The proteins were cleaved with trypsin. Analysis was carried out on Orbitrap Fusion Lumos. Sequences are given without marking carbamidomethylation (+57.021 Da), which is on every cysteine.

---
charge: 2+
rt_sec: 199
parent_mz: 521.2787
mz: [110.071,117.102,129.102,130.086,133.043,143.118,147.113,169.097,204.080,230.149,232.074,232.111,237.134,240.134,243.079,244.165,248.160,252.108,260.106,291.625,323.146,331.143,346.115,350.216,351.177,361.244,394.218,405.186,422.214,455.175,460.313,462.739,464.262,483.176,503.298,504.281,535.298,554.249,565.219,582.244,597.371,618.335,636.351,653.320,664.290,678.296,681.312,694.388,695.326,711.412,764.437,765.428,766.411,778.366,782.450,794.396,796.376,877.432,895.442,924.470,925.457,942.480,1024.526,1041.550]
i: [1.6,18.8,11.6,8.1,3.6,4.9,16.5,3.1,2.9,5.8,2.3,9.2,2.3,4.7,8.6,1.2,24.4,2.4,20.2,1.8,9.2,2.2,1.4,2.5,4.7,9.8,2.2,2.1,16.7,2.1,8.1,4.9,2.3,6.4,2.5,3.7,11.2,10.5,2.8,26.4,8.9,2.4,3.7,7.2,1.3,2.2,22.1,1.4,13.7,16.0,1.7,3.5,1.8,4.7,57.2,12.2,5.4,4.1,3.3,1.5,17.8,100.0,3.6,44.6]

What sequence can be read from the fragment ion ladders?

Precursor at m/z 521.2787 and 2+, hence neutral mass 1040.543 Da.

Start at 19.018 (water plus a proton) and follow the y series from the C-terminus:
y1 147.113: +128.095 = K
y2 248.160: +101.047 = T
y3 361.244: +113.084 = L/I
y4 460.313: +99.069 = V
y5 597.371: +137.058 = H
y6 711.412: +114.041 = N
y7 782.450: +71.038 = A
y8 942.480: +160.030 = C(+57.02)
From: last y ion; to: whole peptide (MH+); difference: 99.07 = V

b series read N-terminus first; origin at a proton (1.007):
b2 260.106: +259.099 = a gap that could be C(+57.02) + V, or M + Q
b3 331.143: +71.037 = A
b5 582.244: +251.101 = a gap that could be H + N
b6 681.312: +99.068 = V
b7 794.396: +113.084 = L/I
b8 895.442: +101.046 = T
(MH+ - H2O) less the final b ion: 128.10 = K

The spectrum matches VCANHVITK, whose calculated mass is 1040.544 Da. The masses do not tell L from I, so that choice is not read from the ladders.

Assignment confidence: near certain
Peak annotations:
m/z 147.113: y1
m/z 248.160: y2
m/z 361.244: y3
m/z 460.313: y4
m/z 597.371: y5
m/z 711.412: y6
m/z 782.450: y7
m/z 942.480: y8
m/z 260.106: b2
m/z 331.143: b3
m/z 582.244: b5
m/z 291.625: b5(2+)
m/z 681.312: b6
m/z 794.396: b7
m/z 895.442: b8
m/z 129.102: y1-18
m/z 130.086: y1-17
m/z 230.149: y2-18
m/z 694.388: y6-17
m/z 764.437: y7-18
m/z 765.428: y7-17
m/z 924.470: y8-18
m/z 925.457: y8-17
m/z 462.739: y8-18(2+)
m/z 565.219: b5-17
m/z 664.290: b6-17
m/z 877.432: b8-18
m/z 232.111: a2
m/z 554.249: a5
m/z 653.320: a6
m/z 1041.550: p
m/z 204.080: internal-CA-28
m/z 232.074: internal-CA
m/z 237.134: internal-HV
m/z 252.108: internal-NH
m/z 323.146: internal-ANH
m/z 346.115: internal-CAN
m/z 350.216: internal-HVI
m/z 351.177: internal-NHV
m/z 422.214: internal-ANHV
m/z 464.262: internal-NHVI
m/z 483.176: internal-CANH
m/z 110.071: imm(H)
m/z 133.043: imm(C(cam))